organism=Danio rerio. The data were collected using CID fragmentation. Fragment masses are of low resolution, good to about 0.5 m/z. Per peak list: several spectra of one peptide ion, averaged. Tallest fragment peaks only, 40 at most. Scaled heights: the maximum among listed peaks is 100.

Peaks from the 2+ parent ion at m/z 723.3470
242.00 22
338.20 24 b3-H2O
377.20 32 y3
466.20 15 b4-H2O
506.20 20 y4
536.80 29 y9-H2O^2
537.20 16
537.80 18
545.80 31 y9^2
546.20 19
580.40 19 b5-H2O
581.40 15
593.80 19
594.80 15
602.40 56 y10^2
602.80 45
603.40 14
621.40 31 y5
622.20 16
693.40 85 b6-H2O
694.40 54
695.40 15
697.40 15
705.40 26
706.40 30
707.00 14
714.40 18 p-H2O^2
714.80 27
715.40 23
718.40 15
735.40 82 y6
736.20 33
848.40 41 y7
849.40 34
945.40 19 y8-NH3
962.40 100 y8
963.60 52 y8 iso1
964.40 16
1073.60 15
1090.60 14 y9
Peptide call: ELLQNLNDESDR (almost certain)
Elemental formula: C58H96N18O25
Intensity explained: 56%
Bond coverage: 8 of 11
Order taken from the database: E1-L2, S10-R12